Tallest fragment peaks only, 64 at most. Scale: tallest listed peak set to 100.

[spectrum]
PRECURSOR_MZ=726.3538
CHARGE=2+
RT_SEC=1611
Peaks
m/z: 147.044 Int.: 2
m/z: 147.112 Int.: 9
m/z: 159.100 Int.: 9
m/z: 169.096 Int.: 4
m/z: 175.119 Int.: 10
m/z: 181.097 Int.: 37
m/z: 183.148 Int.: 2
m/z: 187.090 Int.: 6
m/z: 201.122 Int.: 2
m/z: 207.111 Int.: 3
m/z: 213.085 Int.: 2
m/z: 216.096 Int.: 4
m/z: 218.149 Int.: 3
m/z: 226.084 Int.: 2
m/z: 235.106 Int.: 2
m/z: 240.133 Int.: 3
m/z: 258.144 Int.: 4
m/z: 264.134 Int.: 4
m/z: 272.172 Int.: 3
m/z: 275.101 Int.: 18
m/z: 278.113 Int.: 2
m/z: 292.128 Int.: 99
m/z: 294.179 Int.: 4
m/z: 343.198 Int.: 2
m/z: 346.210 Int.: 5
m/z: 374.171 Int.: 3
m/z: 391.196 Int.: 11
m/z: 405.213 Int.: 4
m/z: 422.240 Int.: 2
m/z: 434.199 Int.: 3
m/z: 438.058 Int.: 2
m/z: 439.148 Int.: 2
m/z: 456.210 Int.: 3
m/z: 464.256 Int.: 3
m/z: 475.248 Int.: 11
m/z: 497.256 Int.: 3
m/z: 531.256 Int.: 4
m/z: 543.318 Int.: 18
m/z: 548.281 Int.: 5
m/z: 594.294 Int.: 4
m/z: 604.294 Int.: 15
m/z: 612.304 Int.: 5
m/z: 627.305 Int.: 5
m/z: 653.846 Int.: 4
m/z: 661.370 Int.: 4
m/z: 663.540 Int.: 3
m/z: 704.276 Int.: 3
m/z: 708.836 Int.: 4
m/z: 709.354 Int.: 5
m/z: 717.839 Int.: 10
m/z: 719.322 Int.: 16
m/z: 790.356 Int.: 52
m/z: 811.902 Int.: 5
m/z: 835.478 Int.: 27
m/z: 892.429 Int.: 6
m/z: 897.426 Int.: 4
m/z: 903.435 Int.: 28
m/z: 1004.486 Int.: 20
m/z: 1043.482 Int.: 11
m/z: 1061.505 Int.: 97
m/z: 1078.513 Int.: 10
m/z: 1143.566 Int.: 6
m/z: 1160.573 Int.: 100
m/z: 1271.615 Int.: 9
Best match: YQVGTIADEEQAK
How sure: near certain, 99%
PTMs: none
Molecular formula: C62H98N16O24
Precursor error: -0.6 ppm
Intensity explained: 68%
Bonds covered: 11 of 12
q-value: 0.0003
Neutral mass: 1450.693 Da
Assigned peaks: 147.112 (y1), 201.122 (y2-NH3), 218.149 (y2), 240.133 (internal VGT-H2O), 258.144 (internal VGT), 264.134 (a2), 275.101 (b2-NH3), 292.128 (b2), 343.198 (internal GTIA), 346.210 (y3), 374.171 (b3-NH3), 391.196 (b3), 475.248 (y4), 531.256 (y10(2+)), 604.294 (y5), 717.839 (precursor-NH3(2+)), 719.322 (y6), 790.356 (y7), 903.435 (y8), 1004.486 (y9), 1061.505 (y10), 1160.573 (y11), 1271.615 (y12-NH3)

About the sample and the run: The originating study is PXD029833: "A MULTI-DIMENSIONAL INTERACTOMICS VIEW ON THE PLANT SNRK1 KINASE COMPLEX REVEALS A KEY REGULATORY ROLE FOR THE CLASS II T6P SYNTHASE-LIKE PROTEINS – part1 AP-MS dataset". Source species: Arabidopsis thaliana. Protease: trypsin.